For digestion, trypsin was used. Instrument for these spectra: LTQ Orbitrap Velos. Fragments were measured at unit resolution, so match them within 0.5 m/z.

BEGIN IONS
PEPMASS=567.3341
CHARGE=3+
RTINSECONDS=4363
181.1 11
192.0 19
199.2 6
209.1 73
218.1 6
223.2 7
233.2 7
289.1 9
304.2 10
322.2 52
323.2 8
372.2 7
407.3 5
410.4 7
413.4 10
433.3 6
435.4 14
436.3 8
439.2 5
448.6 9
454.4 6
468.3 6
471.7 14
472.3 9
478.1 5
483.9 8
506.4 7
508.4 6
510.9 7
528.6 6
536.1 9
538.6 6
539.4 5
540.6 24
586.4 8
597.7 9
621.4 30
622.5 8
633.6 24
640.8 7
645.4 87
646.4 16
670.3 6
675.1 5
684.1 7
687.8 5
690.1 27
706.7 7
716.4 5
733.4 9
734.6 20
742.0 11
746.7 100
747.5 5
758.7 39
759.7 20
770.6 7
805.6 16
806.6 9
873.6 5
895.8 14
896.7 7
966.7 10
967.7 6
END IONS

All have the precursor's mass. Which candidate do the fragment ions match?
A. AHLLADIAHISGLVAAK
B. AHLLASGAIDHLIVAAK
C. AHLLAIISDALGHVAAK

Option A, AHLLADIAHISGLVAAK. Looking at matched b and y ions, we get 24 for A, 12 for B and 13 for C.

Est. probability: 99%
Annotated peaks:
| m/z | ion |
|---|---|
| 181.1 | a2 |
| 209.1 | b2 |
| 289.1 | y3 |
| 304.2 | b3-H2O |
| 322.2 | b3 |
| 435.4 | b4 |
| 448.6 | y9²⁺ |
| 471.7 | b14³⁺ or b9²⁺ |
| 483.9 | y10²⁺ |
| 506.4 | b5 |
| 528.6 | b10²⁺ |
| 540.6 | y11²⁺ or y6-H2O |
| 621.4 | b6 |
| 622.5 | b6 M+1 |
| 633.6 | y13²⁺ |
| 645.4 | y7 |
| 646.4 | y7 M+1 |
| 690.1 | y14²⁺ |
| 716.4 | b7-H2O |
| 734.6 | b7 |
| 742.0 | b15²⁺ |
| 746.7 | y15²⁺ |
| 758.7 | y8 |
| 759.7 | y8 M+1 |
| 805.6 | b8 |
| 806.6 | b8 M+1 |
| 895.8 | y9 |
| 896.7 | y9 M+1 |
| 966.7 | y10 |
| 967.7 | y10 M+1 |